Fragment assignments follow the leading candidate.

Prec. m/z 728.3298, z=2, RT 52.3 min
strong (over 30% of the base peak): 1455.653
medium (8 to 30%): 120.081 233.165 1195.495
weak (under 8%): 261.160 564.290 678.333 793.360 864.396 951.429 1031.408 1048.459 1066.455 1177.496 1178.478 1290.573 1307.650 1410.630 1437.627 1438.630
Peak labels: 564.290 -> y4, 678.333 -> y5, 793.360 -> y6, 864.396 -> y7, 951.429 -> y8, 1066.455 -> y9, 1195.495 -> y10, 261.160 -> b2, 1290.573 -> b11, 1177.496 -> y10-H2O, 1178.478 -> y10-NH3, 233.165 -> a2, 1455.653 -> p, 120.081 -> Imm-F
What it could be: {"FLEDSADNRQNF": "99%"}
Mods: none; Formula: C62H90N18O23; Intensity explained: 93%; Backbone bonds with an ion: 8 of 11; Precursor neutral mass: 1454.645 Da

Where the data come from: Organism(s): Homo sapiens. Recorded for this sample: run type: fraction series; strain: SK-N-MC expressing HLA-A*02:01; material: cells; health: Ewing sarcoma; treatment: untreated; extract: HLA class I peptides (bb7.2 immunoprecipitation); fraction: 7. The workflow contained no protease digestion step. Spectra from Orbitrap Fusion.